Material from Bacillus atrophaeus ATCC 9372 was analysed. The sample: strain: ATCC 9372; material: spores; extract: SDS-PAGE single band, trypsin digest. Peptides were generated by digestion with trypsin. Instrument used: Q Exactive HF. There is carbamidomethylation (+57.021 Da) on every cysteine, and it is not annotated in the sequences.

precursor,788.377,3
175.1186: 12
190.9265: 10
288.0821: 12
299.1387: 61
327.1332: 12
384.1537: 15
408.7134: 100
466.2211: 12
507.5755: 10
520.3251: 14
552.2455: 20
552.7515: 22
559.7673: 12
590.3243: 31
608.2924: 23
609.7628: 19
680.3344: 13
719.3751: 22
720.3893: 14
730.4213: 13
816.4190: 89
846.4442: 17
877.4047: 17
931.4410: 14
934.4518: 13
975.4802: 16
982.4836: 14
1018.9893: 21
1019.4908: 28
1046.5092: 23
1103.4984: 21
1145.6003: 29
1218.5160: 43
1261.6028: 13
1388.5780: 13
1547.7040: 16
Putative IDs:
- YYGLLHVEAVN[Deamidated]GDDPESAKER, very high, 99%
PTMs: deamidation on N11; Calculated mass: 2362.1077 Da; Backbone bonds with an ion: 12 of 20; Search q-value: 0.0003; From protein: Transcription termination factor Rho (rho, A0ABM5M231)
Fragment matches: 408.7134 (y7^2), 816.4190 (y7), 299.1387 (a2), 1218.5160 (y11), 590.3243 (y5), 1145.6003 (b10), 1019.4908 (y19^2 iso1), 552.7515 (y10^2 iso1), 719.3751 (y6), 1103.4984 (y10), 1018.9893 (y19^2), 552.2455 (y10^2), 609.7628 (y11^2), 877.4047 (y16^2), 846.4442 (b7), 975.4802 (b8), 1547.7040 (b14), 384.1537 (b3), 931.4410 (y8), 288.0821 (int(N[Deamidated]GD)), 175.1186 (y1), 466.2211 (y8^2), 327.1332 (b2)